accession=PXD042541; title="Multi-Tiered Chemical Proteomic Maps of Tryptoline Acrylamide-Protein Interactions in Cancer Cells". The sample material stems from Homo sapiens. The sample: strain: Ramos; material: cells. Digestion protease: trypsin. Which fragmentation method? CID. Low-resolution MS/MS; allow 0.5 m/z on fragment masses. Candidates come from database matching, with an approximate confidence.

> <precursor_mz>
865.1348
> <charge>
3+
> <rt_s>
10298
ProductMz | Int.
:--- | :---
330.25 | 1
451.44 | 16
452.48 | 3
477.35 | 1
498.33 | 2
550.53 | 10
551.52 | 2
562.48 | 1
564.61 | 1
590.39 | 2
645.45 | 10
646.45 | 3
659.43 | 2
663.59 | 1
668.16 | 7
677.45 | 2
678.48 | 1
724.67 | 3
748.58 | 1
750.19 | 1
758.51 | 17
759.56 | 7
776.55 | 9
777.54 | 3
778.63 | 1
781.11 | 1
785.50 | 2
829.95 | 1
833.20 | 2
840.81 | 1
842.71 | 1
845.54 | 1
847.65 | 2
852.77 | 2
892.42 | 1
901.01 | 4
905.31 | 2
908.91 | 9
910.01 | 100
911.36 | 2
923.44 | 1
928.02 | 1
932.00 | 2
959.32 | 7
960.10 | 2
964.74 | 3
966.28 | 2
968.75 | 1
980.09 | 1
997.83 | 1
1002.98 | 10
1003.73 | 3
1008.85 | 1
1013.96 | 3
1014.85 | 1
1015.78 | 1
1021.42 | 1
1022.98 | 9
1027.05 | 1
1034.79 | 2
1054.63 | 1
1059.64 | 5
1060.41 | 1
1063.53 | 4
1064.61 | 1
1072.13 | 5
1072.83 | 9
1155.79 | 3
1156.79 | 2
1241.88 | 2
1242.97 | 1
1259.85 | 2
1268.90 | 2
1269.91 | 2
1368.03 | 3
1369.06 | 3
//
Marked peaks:
ion	m/z
y1 +K[TMTpro]	451.44
y2 +V	550.53
y10^2+	668.16
y11^2+ +L	724.67
y14^2+ +PC[Carbamidomethyl]I	910.01
y15^2+ +V	959.32
y16^2+ +S	1002.98
b5	590.39
b7 +SV	776.55
b17^2+	908.91
b18^2+ +D	966.28
b19^2+ +L	1022.98
b20^2+ +V	1072.13
y3-H2O	645.45
y5-H2O	847.65
b7-H2O	758.51
y1 isotope	452.48
y2 isotope	551.52
y3-H2O isotope	646.45
b7-H2O isotope	759.56
b7 isotope	777.54
Potential peptides: {"DDVFLSVPC[Carbamidomethyl]ILGQNGISDLVK[TMTpro]": "near certain"}
Mods: carbamidomethylation on C9 and a TMTpro tag on K21
Formula: C109[13C]7H190N26[15N]2O36S
Theoretical neutral mass: 2592.3794 Da
Error: +1.2 ppm
Intensity explained: 69%
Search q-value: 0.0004
Protein: L-lactate dehydrogenase A chain (LDHA, P00338)
Residues: 285-305
Species: Homo sapiens
Observed mass: 2592.383 Da
Residues whose order the peaks leave open: D1-L5, P8-I10, G12-S17